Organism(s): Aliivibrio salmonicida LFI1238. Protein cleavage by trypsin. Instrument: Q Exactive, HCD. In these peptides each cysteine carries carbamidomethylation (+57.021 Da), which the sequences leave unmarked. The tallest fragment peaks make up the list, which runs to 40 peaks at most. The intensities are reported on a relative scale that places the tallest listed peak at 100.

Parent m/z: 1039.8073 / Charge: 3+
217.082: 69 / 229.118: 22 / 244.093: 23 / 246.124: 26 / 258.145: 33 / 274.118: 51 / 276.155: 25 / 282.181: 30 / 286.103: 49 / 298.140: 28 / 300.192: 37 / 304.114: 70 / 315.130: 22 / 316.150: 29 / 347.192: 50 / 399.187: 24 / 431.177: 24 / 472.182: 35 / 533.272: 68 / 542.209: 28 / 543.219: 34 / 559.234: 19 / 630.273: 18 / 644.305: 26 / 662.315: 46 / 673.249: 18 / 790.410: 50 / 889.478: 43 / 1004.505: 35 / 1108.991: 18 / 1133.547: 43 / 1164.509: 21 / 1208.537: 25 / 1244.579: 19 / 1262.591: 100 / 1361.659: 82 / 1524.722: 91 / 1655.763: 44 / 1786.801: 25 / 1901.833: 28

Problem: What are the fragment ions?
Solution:
  276.155 y2
  347.192 y3
  533.272 y4
  662.315 y5
  790.410 y6
  889.478 y7
  1004.505 y8
  1133.547 y9
  1262.591 y10
  1361.659 y11
  1524.722 y12
  1655.763 y13
  1786.801 y14
  1901.833 y15
  1108.991 y18^2+
  1208.537 y20^2+
  300.192 b3
  258.145 y2-H2O
  644.305 y5-H2O
  1244.579 y10-H2O
  1164.509 y19-NH3^2+
  282.181 b3-H2O
  217.082 internal-SE
  229.118 internal-LD
  244.093 internal-QD
  246.124 internal-SW-CO
  274.118 internal-SW
  286.103 internal-SES-H2O
  298.140 internal-VSE-H2O
  304.114 internal-SES
  315.130 internal-AQD
  316.150 internal-VSE
  431.177 internal-DSLD

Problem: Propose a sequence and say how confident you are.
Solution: LVSESWAQDSLDMMYVEEDVKEWAEK (confidence 99%)

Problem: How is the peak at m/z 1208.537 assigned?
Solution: m/z 1208.537, ion y20^2+, the last 20 residues (AQDSLDMMYVEEDVKEWAEK), charge 2+.

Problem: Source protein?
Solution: PhnA protein (VSAL_II0626, B6ERP7), residues 87 to 112.